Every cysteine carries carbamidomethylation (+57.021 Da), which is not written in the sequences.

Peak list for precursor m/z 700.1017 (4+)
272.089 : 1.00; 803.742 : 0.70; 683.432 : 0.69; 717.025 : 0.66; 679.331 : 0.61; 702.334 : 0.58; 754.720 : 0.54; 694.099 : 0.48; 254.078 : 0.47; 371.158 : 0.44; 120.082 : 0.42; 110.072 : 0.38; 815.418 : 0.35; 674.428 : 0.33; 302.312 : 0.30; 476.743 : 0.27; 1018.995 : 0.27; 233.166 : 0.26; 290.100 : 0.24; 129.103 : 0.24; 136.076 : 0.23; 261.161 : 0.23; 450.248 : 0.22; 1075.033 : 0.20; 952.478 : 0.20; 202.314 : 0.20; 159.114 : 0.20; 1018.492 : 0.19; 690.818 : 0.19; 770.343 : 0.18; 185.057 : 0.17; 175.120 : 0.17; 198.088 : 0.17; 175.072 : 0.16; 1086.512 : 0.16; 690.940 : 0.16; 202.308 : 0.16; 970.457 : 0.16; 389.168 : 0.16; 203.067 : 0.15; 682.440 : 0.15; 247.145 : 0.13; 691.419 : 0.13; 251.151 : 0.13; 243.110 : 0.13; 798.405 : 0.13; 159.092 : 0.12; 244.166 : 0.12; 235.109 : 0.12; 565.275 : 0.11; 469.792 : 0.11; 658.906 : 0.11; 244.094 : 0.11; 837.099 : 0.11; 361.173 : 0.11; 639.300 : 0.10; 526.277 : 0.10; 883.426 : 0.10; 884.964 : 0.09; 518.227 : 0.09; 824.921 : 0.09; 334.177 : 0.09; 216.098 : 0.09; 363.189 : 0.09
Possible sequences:
#1 DSSVFLLGNTDRPDASAVHLHDFQR: 99%
Mods: none
Formula: C121H185N37O40
Error: +7.0 ppm
Intensity explained: 62%
Cleavages seen: 14 of 24
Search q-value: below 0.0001
Protein: 1-phosphatidylinositol 4,5-bisphosphate phosphodiesterase gamma (PLCG2, A0AAA9S613)
Organism: Bos taurus
Stretches of unproven order: D1-S2, G8-D11, R12-A17, F23-Q24
Fragment assignments:
272.089 : 1.00 (b3-H2O); 803.742 : 0.70 (y21^3+); 683.432 : 0.69 (?); 717.025 : 0.66 (y19^3+); 679.331 : 0.61 (y18^3+); 702.334 : 0.58 (y5); 754.720 : 0.54 (y20^3+); 694.099 : 0.48 (?); 254.078 : 0.47 (?); 371.158 : 0.44 (b4-H2O); 120.082 : 0.42 (imm F); 110.072 : 0.38 (imm H); 815.418 : 0.35 (y6); 674.428 : 0.33 (?); 302.312 : 0.30 (?); 476.743 : 0.27 (y7^2+); 1018.995 : 0.27 (y18^2+ M+1); 233.166 : 0.26 (int. FL-CO); 290.100 : 0.24 (b3); 129.103 : 0.24 (?); 136.076 : 0.23 (?); 261.161 : 0.23 (int. FL); 450.248 : 0.22 (y3); 1075.033 : 0.20 (y19^2+); 952.478 : 0.20 (y7); 202.314 : 0.20 (?); 159.114 : 0.20 (?); 1018.492 : 0.19 (y18^2+); 690.818 : 0.19 (?); 770.343 : 0.18 (?); 185.057 : 0.17 (b2-H2O); 175.120 : 0.17 (y1); 198.088 : 0.17 (int. NT-H2O); 175.072 : 0.16 (a2); 1086.512 : 0.16 (?); 690.940 : 0.16 (?); 202.308 : 0.16 (?); 970.457 : 0.16 (?); 389.168 : 0.16 (b4); 203.067 : 0.15 (b2); 682.440 : 0.15 (?); 247.145 : 0.13 (int. VF); 691.419 : 0.13 (?); 251.151 : 0.13 (int. HL); 243.110 : 0.13 (?); 798.405 : 0.13 (?); 159.092 : 0.12 (?); 244.166 : 0.12 (?); 235.109 : 0.12 (?); 565.275 : 0.11 (y4); 469.792 : 0.11 (?); 658.906 : 0.11 (?); 244.094 : 0.11 (?); 837.099 : 0.11 (?); 361.173 : 0.11 (a4); 639.300 : 0.10 (?); 526.277 : 0.10 (y8^2+); 883.426 : 0.10 (?); 884.964 : 0.09 (?); 518.227 : 0.09 (b5-H2O); 824.921 : 0.09 (y14^2+); 334.177 : 0.09 (int. SVF); 216.098 : 0.09 (int. NT); 363.189 : 0.09 (?)

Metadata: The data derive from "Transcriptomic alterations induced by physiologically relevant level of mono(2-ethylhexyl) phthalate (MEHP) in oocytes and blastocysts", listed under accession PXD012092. The origin of the sample is Bos taurus. Sample details: material: in vitro matured oocytes (pool of 200). Peptides were produced with trypsin as the protease. The mass spectrometer used for acquisition was Q Exactive.